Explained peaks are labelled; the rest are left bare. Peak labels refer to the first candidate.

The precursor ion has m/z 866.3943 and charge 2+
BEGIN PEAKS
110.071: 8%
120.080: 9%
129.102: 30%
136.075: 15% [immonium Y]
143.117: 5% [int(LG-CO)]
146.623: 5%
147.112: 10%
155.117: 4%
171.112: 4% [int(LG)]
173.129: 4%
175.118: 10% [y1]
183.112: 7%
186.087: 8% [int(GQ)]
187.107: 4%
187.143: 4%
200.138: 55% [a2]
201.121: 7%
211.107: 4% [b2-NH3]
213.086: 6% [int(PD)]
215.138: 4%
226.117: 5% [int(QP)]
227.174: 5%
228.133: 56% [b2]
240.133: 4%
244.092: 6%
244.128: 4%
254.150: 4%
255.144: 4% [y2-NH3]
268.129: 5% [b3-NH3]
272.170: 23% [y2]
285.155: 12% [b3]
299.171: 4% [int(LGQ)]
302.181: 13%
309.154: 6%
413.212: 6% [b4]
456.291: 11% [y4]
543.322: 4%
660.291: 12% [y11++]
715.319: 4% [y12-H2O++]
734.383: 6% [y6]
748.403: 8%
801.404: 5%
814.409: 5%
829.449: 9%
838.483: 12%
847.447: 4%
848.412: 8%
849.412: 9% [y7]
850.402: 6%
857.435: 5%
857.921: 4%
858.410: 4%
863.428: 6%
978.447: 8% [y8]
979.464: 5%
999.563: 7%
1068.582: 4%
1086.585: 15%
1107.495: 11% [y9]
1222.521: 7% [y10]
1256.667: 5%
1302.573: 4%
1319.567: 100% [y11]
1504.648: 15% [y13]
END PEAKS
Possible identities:
  NLGQPDEEDYDAIPR | very strong, 99%
Modifications: none | Elemental formula: C73H110N20O29 | Monoisotopic mass: 1730.7748 Da | Matched intensity: 62% | Cleavages seen: 11 of 14 | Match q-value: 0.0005 | Measured neutral mass: 1730.774 Da | Specificity: one end was not made by the enzyme | Stretches of unproven order: N1-L2, Y10-D11, A12-I13

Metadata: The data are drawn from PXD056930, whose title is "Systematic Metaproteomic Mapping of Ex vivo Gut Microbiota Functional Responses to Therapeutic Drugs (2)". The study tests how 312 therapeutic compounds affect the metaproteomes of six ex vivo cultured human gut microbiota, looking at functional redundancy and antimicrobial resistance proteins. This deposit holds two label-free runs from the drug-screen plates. Recorded for this sample: organism: human gut metagenome; material: feces (ex vivo cultured gut microbiota). For digestion, trypsin was used. Data were collected with HCD fragmentation on Orbitrap Exploris 480.